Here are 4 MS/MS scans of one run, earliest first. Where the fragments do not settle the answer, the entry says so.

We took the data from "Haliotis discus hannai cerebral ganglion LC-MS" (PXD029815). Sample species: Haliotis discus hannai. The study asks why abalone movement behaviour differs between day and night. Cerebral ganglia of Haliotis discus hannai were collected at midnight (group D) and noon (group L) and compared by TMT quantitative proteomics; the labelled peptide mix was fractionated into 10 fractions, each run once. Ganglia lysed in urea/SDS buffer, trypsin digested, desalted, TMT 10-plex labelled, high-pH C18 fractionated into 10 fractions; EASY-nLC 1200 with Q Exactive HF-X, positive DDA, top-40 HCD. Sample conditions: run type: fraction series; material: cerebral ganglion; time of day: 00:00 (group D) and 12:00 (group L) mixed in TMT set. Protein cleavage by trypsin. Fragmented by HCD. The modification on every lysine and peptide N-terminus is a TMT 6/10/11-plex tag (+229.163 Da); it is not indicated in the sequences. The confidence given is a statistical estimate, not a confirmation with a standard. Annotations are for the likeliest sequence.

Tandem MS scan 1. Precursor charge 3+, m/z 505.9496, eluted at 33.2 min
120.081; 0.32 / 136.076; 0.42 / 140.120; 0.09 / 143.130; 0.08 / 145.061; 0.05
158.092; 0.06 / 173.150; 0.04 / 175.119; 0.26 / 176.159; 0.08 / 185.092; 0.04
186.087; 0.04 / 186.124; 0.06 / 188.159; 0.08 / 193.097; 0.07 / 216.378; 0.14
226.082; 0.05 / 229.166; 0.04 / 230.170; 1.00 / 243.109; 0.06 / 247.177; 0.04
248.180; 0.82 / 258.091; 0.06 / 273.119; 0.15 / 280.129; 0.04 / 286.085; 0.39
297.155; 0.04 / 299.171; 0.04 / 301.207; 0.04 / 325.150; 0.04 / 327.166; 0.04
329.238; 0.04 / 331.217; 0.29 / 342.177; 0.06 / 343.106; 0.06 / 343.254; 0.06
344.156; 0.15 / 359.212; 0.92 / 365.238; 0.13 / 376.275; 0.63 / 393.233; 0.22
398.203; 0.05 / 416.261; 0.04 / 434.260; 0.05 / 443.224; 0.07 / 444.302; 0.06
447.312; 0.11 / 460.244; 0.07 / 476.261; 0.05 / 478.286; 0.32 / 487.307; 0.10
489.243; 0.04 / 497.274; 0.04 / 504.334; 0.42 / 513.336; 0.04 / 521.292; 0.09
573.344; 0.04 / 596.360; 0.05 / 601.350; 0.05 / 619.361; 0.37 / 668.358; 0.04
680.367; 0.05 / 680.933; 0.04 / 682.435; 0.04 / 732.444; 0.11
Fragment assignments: no assignments
Likeliest peptide: none found
Measured neutral mass: 1514.827 Da

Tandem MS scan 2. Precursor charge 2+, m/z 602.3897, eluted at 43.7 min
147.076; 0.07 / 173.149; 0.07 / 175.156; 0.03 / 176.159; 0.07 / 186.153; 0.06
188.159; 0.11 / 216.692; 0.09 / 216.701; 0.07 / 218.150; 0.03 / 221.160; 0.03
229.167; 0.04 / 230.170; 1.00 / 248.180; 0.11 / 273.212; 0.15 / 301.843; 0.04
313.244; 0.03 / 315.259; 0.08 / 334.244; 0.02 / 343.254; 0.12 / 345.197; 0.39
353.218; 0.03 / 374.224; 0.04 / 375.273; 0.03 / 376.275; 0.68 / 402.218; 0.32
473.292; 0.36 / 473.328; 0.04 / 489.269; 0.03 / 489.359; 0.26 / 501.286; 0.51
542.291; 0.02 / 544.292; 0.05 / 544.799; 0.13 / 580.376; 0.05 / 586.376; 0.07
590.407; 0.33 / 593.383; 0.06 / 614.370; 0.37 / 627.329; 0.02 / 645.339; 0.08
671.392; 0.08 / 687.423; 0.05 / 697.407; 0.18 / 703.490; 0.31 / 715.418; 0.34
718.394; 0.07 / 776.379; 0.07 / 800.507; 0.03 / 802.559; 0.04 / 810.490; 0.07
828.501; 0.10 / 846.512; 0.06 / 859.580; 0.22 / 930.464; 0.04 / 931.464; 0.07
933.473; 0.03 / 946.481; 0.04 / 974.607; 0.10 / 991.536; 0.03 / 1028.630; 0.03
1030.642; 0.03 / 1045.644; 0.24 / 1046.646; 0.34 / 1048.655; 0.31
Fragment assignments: 230.170 is tag ion | 376.275 is y1 | 501.286 is b3 | 345.197 is b1 | 614.370 is b4 | 473.292 is a3 | 715.418 is b5 | 590.407 is y3 | 402.218 is b2 | 703.490 is y4 | 489.359 is y2 | 859.580 is y6 | 697.407 is b5-H2O | 828.501 is b6 | 586.376 is a4 | 810.490 is b6-H2O | 593.383 is p-H2O²⁺ | 687.423 is a5 | 802.559 is y5 | 374.224 is a2 | 800.507 is a6
Likeliest peptide: DGVLTIK [high]
Bond coverage: 6 of 6; Protein: Hsp20 (hsp20, A0A165BF35); Measured neutral mass: 1202.765 Da

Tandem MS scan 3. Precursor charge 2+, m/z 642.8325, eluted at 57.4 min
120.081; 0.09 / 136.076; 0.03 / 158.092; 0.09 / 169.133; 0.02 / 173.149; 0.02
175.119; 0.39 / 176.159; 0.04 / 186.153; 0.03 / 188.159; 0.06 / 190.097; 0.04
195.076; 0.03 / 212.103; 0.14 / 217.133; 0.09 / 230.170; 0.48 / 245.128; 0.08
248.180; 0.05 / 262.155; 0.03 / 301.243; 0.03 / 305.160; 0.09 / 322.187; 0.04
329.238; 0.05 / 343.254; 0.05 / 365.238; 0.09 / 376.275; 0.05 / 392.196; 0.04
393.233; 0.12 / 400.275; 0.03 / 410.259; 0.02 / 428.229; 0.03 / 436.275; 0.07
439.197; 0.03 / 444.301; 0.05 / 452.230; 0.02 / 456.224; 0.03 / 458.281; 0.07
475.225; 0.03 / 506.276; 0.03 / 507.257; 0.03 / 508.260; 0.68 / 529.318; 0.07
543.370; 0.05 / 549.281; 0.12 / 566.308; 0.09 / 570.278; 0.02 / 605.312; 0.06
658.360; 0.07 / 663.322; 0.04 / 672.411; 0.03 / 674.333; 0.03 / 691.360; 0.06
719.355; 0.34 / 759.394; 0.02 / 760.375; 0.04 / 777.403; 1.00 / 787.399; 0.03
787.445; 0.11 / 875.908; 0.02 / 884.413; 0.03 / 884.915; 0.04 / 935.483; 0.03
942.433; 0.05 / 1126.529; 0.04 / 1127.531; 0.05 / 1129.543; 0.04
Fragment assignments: 777.403 is y6 | 508.260 is b2 | 230.170 is tag ion | 175.119 is y1 | 719.355 is b4 | 212.103 is int(PN) | 549.281 is y4-NH3 | 393.233 is b1 | 217.133 is int(PF-CO) | 305.160 is y2-NH3 | 566.308 is y4 | 365.238 is a1 | 120.081 is immonium F | 158.092 is y1-NH3 | 245.128 is int(PF) | 605.312 is b3 | 691.360 is a4 | 663.322 is y5-NH3 | 392.196 is int(PFF) | 760.375 is y6-NH3 | 322.187 is y2 | 136.076 is immonium Y | 456.224 is int(PNPF) | 452.230 is y3-NH3
Likeliest peptide: YDPNPFFR [high]
Bond coverage: 6 of 7; Protein: Hemocyanin type 1 (A0A7R6RYX0); Measured neutral mass: 1283.650 Da

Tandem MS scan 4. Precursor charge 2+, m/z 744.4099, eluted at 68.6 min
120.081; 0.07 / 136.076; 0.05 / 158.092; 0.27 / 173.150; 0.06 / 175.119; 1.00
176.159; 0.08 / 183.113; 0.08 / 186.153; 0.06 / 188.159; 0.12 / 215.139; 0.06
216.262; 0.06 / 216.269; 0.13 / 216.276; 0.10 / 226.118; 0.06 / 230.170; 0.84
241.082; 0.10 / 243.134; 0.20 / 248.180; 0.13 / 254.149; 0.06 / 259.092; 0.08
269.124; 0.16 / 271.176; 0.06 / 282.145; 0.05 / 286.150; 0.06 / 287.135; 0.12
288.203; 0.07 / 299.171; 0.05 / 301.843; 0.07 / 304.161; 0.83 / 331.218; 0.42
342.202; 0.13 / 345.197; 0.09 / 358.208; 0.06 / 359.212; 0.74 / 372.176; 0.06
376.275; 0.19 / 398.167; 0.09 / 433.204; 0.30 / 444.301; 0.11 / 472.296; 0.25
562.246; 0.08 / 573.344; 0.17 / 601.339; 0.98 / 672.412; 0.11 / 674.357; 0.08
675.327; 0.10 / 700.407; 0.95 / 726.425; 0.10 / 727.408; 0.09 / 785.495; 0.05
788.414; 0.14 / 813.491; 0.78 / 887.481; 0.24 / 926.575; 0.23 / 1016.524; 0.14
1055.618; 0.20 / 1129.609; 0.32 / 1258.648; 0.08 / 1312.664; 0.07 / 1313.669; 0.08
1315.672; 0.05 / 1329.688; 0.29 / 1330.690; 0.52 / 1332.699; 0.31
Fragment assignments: 175.119 is y1 | 601.339 is b3 | 700.407 is b4 | 230.170 is tag ion | 304.161 is y2 | 813.491 is b5 | 359.212 is b1 | 331.218 is a1 | 1129.609 is y9 | 433.204 is y3 | 158.092 is y1-NH3 | 472.296 is b2 | 887.481 is y7 | 926.575 is b6 | 243.134 is int(LE) | 1055.618 is b7 | 573.344 is a3 | 788.414 is y6 | 1016.524 is y8 | 342.202 is int(LEV) | 287.135 is y2-NH3 | 444.301 is a2 | 672.412 is a4 | 241.082 is int(EE-H2O) | 675.327 is y5 | 562.246 is y4 | 259.092 is int(EE) | 372.176 is int(LEE) | 286.150 is y2-H2O | 215.139 is int(LE-CO) | 785.495 is a5
Likeliest peptide: ELEVLLEEER [very high]
Bond coverage: 9 of 9; Protein: Paramyosin (A0A286QYA2); Measured neutral mass: 1486.805 Da